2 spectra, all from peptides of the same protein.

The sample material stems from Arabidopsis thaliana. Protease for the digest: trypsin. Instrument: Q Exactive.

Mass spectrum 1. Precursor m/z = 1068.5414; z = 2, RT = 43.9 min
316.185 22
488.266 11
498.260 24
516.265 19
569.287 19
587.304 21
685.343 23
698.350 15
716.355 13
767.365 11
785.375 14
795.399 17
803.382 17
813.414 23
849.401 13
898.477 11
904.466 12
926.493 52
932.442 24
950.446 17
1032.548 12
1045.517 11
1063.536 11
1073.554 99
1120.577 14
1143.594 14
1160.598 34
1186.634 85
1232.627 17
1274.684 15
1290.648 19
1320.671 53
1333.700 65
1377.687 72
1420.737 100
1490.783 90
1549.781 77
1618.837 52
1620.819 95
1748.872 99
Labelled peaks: y12 at 1420.74, y9 at 1073.55, y14 at 1620.82, b14 at 1490.78, y10 at 1186.63, y13 at 1549.78, b13 at 1377.69, y11 at 1333.70, b12 at 1320.67, b15 at 1618.84, b5-18 at 498.26, b9-18 at 932.44, b3 at 316.19, b6 at 587.30, b5 at 516.27, b6-18 at 569.29, b8 at 803.38, b9 at 950.45, b8-18 at 785.38, b7 at 716.36, b10 at 1063.54, b10-18 at 1045.52
First choice: TLTAEAESFLKEGIQEQLE
Match probability: 99%

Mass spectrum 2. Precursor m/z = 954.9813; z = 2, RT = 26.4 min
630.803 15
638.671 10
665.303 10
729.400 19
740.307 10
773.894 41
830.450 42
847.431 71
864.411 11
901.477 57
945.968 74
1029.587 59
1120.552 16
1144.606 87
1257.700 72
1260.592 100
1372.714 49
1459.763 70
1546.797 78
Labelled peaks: y10 at 1144.61, y14 at 1546.80, prec-18(2+) at 945.97, y11 at 1257.70, y15(2+) at 847.43, y13 at 1459.76, y9 at 1029.59, y8 at 901.48, y12 at 1372.71, y7 at 830.45, y14(2+) at 773.89, y6 at 729.40
First choice: SQFSSDLDKATQNQLAR
Match probability: 99%

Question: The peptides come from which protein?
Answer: ATP synthase subunit alpha, chloroplastic (atpA, P56757).

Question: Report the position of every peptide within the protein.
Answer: SQFSSDLDKATQNQLAR (397-413), TLTAEAESFLKEGIQEQLE (481-499).

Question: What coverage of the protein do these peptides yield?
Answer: Residue count: 36 covered of 507 total (7%).